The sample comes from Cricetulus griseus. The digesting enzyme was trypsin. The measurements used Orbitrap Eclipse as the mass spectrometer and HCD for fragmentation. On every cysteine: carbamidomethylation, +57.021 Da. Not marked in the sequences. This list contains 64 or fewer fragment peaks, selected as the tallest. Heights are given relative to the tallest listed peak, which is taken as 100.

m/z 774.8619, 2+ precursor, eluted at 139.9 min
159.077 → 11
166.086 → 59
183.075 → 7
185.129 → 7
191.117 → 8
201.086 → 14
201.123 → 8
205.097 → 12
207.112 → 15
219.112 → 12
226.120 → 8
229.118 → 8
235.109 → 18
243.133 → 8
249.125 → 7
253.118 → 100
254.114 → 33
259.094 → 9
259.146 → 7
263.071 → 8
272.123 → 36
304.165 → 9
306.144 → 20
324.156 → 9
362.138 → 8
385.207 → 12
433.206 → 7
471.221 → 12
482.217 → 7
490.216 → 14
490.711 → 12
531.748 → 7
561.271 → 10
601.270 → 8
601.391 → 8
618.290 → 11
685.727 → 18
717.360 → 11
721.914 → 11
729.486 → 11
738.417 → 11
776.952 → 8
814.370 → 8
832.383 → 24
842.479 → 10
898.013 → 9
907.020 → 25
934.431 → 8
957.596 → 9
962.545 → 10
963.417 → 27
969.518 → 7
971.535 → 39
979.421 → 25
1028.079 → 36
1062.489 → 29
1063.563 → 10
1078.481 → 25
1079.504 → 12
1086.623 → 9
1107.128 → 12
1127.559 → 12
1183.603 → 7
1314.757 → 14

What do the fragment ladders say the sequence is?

Given a precursor m/z of 774.8619 and a charge of 2+, the neutral mass equals 1547.709 Da.

y series from the C-terminal end, starting value H2O + H+ (19.018):
y1 166.086: +147.068 = F
y2 253.118: +87.032 = S
y3 324.156: +71.038 = A
y4 471.221: +147.065 = F
Between the last y ion and the whole peptide (MH+): 1077.50 = an unresolved gap

Reading the b ions from the N-terminus, with a proton (1.007) as the start:
b2 205.097: +204.090 = a gap that could be F + G
b3 304.165: +99.068 = V
b4 433.206: +129.041 = E
b5 561.271: +128.065 = Q
b6 618.290: +57.019 = G
b7 717.360: +99.070 = V
b8 832.383: +115.023 = D
b9 979.421: +147.038 = M(+15.99)
b10 1078.481: +99.060 = V

Result: [204.090]VEQGVDM(+15.99)VFASF, incomplete where a mass is shown.

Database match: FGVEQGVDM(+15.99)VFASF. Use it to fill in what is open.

- FG: calculated 204.090, observed 204.090
Its calculated mass is 1547.697 Da, and the precursor gives 1547.709.

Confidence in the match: probable, 90%
Explained peaks: 166.09 is y1 +F; 253.12 is y2 +S; 324.16 is y3 +A; 471.22 is y4 +F; 205.10 is b2 +FG; 304.17 is b3 +V; 433.21 is b4 +E; 561.27 is b5 +Q; 618.29 is b6 +G; 717.36 is b7 +V; 832.38 is b8 +D; 979.42 is b9 +M(+15.99); 1078.48 is b10 +V; 235.11 is y2-H2O; 306.14 is y3-H2O; 601.27 is b6-NH3; 814.37 is b8-H2O; 272.12 is internal GVD; 362.14 is internal VDM(+15.99)